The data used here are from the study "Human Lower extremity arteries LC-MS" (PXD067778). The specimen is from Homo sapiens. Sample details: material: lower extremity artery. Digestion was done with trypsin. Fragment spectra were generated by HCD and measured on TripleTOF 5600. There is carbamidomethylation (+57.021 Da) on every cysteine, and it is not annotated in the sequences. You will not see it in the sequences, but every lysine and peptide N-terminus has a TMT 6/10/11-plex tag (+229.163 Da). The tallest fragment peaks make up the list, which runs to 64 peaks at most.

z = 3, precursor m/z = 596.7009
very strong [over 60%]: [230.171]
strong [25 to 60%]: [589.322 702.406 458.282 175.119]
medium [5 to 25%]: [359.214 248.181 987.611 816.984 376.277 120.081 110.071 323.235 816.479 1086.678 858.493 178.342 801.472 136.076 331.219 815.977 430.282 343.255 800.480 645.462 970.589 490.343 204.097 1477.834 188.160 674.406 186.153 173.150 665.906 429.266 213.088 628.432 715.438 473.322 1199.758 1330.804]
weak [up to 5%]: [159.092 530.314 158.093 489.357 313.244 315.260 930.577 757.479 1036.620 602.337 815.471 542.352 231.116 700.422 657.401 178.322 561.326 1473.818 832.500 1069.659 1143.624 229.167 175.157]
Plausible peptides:
1. EVMLVGIGDKIR (confidence 99%)
Modifications: only the fixed ones; Elemental formula: C74[13C]8H144N18[15N]2O21S; Calculated monoisotopic mass: 1787.0745 Da; Matched intensity: 62%; Bonds covered: 8 of 11; Residues whose order the peaks leave open: I7-D9, K10-I11
Fragment assignments: 230.171 (tag ion), 589.322 (b3), 702.406 (b4), 458.282 (b2), 175.119 (y1), 359.214 (b1), 987.611 (y7), 323.235 (y3++), 1086.678 (y8), 858.493 (b6), 801.472 (b5), 331.219 (a1), 430.282 (a2), 800.480 (y5-NH3), 645.462 (y3), 970.589 (y7-NH3), 674.406 (a4), 665.906 (y10++), 628.432 (y3-NH3), 715.438 (y11++), 1199.758 (y9), 1330.804 (y10), 530.314 (GDK internal), 158.093 (y1-NH3), 930.577 (y6), 231.116 (VM internal), 657.401 (y10-NH3++), 561.326 (a3), 1069.659 (y8-NH3), 1143.624 (b9)